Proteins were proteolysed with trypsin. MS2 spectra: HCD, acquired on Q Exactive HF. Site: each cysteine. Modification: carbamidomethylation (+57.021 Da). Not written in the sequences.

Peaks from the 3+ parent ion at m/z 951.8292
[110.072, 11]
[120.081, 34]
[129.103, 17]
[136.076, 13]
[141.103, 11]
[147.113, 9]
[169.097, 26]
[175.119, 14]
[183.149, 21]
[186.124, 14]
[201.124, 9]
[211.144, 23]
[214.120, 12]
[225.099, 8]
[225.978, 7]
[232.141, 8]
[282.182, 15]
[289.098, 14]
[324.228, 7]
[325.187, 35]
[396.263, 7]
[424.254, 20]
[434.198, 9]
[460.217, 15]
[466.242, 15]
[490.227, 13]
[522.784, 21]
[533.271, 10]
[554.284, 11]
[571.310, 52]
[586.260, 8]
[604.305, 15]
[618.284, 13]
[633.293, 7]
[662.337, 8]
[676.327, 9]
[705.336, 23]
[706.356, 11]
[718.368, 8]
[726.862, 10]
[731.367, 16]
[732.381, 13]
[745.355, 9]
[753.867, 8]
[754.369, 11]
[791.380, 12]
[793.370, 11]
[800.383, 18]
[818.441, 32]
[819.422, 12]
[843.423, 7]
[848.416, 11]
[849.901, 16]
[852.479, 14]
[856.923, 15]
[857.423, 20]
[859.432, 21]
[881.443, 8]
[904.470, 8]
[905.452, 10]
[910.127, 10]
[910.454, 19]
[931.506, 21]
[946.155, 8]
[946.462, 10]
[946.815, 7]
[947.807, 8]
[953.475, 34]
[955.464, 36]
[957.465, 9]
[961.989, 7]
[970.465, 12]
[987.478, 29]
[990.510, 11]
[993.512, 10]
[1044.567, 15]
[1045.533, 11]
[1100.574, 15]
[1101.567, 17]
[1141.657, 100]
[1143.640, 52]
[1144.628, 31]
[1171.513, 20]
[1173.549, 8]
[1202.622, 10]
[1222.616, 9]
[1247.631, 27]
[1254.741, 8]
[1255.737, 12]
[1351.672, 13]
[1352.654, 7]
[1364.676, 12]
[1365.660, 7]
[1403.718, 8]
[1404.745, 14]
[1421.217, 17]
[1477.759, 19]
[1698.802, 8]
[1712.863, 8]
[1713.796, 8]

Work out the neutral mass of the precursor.
2852.466 Da. Working: subtract the proton mass 1.00728 from the m/z, then multiply by 3.

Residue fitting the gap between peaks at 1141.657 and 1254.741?
It works out to 113.084, which fits leucine or isoleucine (L/I) (residue mass 113.084).

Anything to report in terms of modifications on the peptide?
Yes, the peptide is modified: oxidation on M15.

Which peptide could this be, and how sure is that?
SSERPPPGFPGLETM[Oxidation]LPLLLTAVSDGR - 99%

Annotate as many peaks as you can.
120.081: Imm-F | 175.119: y1 | 232.141: y2 | 324.228: int LPL | 434.198: y4 | 460.217: b4 | 533.271: y5 | 604.305: y6 | 676.327: b13++ | 726.862: b14++ | 791.380: b8-NH3 | 800.383: b15++ | 818.441: y8 | 848.416: b16-NH3++ | 856.923: b16++ | 857.423: b16++ M+1 | 905.452: b17++ | 931.506: y9 | 946.155: precursor-NH3+++ | 953.475: b18-NH3++ | 955.464: b9 | 961.989: b18++ | 1100.574: y21++ | 1141.657: y11 | 1222.616: b12 | 1254.741: y12 | 1255.737: y12 M+1 | 1351.672: b13 | 1712.863: b16
Another precursor seems to contribute: CQFTLKPLSDCVGVFLQQLQAEDR/3 at m/z 951.48, with 289.098: b2 | 490.227: y4 | 618.284: y5 | 731.367: y6 | 859.432: y7